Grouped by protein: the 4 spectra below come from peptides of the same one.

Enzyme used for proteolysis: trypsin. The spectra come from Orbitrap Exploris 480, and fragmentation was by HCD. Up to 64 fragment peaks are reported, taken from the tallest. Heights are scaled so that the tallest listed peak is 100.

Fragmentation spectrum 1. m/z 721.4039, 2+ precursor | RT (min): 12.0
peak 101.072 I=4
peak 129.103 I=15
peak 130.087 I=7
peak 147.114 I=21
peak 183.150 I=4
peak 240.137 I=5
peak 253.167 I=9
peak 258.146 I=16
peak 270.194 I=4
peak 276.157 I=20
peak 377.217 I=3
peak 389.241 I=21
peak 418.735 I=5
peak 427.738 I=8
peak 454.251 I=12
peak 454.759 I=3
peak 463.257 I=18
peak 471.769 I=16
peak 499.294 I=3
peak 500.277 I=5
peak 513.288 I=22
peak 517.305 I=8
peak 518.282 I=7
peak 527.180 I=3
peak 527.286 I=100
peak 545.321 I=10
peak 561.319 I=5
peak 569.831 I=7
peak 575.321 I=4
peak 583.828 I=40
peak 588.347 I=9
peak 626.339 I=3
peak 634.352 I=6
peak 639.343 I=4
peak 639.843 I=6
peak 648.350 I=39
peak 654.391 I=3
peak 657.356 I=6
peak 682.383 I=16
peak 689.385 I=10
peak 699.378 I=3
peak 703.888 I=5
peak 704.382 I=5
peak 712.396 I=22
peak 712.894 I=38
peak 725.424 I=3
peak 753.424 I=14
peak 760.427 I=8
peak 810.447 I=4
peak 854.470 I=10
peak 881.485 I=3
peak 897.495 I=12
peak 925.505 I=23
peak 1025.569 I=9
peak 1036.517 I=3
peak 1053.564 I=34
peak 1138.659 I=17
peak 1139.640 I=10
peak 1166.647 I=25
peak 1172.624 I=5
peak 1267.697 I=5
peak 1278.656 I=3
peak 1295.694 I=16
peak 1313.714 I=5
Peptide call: LRFQHATAQLEK
Est. probability: 0.99
Other possibilities: none
Identified fragments:
527.286 → b9^2+
583.828 → b10^2+
648.350 → b11^2+
712.894 → prec-17^2+
1053.564 → b9
1166.647 → b10
925.505 → b8
712.396 → prec-18^2+
389.241 → y3
147.114 → y1
276.157 → y2
463.257 → b8^2+
1138.659 → a10
1295.694 → b11
258.146 → y2-18
682.383 → b5
129.103 → y1-18
753.424 → b6
454.251 → b8-18^2+
689.385 → y6
854.470 → b7
545.321 → b4
1025.569 → a9
253.167 → b2-17
427.738 → b7^2+
517.305 → y4
760.427 → y7
130.087 → y1-17
518.282 → b9-18^2+
639.843 → b11-17^2+
1267.697 → a11
418.735 → b7-18^2+
500.277 → y4-17
1172.624 → y10
639.343 → b11-18^2+
101.072 → Q immonium
270.194 → b2
575.321 → b10-17^2+
377.217 → b6^2+
499.294 → y4-18
1278.656 → b11-17
654.391 → a5
725.424 → a6

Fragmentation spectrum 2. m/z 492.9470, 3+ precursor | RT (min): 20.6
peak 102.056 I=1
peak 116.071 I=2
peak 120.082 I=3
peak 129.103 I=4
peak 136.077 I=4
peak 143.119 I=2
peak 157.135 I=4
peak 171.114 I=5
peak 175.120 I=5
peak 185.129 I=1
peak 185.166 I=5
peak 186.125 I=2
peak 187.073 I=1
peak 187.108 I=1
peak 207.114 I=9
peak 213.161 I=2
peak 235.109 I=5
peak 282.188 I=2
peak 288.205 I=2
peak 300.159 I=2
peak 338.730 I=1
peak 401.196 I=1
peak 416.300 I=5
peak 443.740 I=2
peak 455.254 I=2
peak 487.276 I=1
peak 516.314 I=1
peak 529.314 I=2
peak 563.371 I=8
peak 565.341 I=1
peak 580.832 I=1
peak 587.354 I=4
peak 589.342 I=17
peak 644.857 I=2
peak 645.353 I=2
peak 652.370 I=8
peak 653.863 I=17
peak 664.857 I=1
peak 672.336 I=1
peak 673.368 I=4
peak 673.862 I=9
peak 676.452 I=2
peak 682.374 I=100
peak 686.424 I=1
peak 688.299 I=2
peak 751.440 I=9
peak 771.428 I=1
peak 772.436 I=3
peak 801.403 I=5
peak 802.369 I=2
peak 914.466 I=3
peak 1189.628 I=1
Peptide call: LGESREELFKLR
Est. probability: 0.99
Other possibilities: none
Identified fragments:
682.374 → y11^2+
653.863 → y10^2+
589.342 → y9^2+
673.862 → y11-17^2+
563.371 → y4
171.114 → b2
175.120 → y1
416.300 → y3
673.368 → y11-18^2+
120.082 → F immonium
914.466 → b8
143.119 → a2
288.205 → y2
645.353 → y10-17^2+
300.159 → b3
455.254 → y11^3+
676.452 → y5
282.188 → y4^2+
644.857 → y10-18^2+
580.832 → y9-17^2+
1189.628 → b10
487.276 → prec-17^3+
338.730 → y5^2+
102.056 → E immonium
672.336 → b6
401.196 → b7^2+
187.073 → int(GE)

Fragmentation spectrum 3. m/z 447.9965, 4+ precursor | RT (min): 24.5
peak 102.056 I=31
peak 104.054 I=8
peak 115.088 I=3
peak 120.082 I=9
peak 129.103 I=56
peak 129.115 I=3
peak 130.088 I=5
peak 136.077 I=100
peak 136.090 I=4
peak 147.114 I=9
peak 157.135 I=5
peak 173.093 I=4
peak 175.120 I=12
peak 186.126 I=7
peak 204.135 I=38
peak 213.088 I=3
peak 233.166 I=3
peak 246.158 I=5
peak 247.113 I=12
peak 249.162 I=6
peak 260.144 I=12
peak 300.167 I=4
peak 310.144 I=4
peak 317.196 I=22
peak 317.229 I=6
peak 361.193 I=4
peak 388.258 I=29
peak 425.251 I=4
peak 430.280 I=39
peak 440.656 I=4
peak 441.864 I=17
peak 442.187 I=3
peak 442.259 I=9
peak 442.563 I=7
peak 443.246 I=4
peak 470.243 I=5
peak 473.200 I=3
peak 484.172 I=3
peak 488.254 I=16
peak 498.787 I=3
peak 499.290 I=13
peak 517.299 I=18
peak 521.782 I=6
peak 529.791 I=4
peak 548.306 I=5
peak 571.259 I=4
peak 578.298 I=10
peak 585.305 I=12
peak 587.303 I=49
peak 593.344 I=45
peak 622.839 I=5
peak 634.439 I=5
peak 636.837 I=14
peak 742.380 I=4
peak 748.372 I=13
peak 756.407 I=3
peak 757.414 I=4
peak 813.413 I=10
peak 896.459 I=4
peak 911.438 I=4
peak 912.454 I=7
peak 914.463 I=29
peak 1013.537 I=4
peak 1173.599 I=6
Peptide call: MKTAELRDLDVEALGK
Est. probability: 0.99
Other possibilities: none
Identified fragments:
129.103 → y1-18
587.303 → b10^2+
204.135 → y2
102.056 → E immonium
388.258 → y4
517.299 → y5
636.837 → b11^2+
499.290 → y5-18
260.144 → b2
578.298 → b10-18^2+
813.413 → b15-17^2+
147.114 → y1
104.054 → M immonium
186.126 → y2-18
1173.599 → b10
130.088 → y1-17
529.791 → b9^2+
361.193 → b3
129.115 → R immonium
756.407 → y14-18^2+
Further peaks fit a co-eluting peptide: KFPDPYYIAAR, 3+, precursor 447.57. Ions: y1 175.120, y2 246.158, y3 317.196, y4 430.280, b4 488.254, b5 585.305, y5 593.344, b6 748.372, b7 911.438

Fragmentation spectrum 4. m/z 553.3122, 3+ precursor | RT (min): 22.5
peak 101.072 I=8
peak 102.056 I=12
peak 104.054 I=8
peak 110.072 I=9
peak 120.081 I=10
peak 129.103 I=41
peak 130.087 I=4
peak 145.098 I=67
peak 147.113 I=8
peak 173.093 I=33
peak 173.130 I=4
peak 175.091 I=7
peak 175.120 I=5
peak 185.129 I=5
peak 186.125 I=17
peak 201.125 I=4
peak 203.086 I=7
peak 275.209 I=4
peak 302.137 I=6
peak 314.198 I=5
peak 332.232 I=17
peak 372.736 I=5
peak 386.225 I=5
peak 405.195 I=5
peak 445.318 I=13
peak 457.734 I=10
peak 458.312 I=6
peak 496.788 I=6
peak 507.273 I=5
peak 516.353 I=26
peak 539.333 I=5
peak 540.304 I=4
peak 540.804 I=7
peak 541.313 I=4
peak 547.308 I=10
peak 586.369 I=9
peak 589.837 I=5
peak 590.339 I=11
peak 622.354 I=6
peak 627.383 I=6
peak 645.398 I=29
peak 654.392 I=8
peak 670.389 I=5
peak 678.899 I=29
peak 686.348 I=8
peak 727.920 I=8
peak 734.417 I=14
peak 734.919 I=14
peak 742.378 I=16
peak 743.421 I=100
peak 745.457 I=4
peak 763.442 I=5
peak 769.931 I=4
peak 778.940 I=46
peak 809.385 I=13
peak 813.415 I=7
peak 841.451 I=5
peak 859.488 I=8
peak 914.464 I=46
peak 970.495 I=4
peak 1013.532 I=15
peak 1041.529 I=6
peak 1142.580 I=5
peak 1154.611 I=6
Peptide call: TAELRDLDVEALGKK
Est. probability: 0.99
Other possibilities: none
Identified fragments:
743.421 → y13^2+
145.098 → a2
778.940 → y14^2+
914.464 → b8
129.103 → y1-18
173.093 → b2
678.899 → y12^2+
645.398 → y6
516.353 → y5
186.125 → int(GK)
332.232 → y3
1013.532 → b9
734.919 → y13-18^2+ iso1
734.417 → y13-18^2+
445.318 → y4
102.056 → E immonium
457.734 → b8^2+
547.308 → prec-18^3+
147.113 → y1
686.348 → b6
859.488 → y8
627.383 → y6-18
302.137 → b3
622.354 → y11^2+
314.198 → y6-18^2+
670.389 → y12-17^2+
507.273 → b9^2+
372.736 → y7^2+
185.129 → int(AL)
1142.580 → b10
275.209 → y2
769.931 → y14-18^2+
130.087 → y1-17

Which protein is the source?
Large ribosomal subunit protein uL29 (rpmC, A0A4P6HN06, Solidesulfovibrio carbinolicus).

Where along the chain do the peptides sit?
MKTAELRDLDVEALGK (1-16), TAELRDLDVEALGKK (3-17), LGESREELFKLR (18-29), LRFQHATAQLEK (28-39).

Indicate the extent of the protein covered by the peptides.
The protein has 64 residues and they cover 39 of them (61%).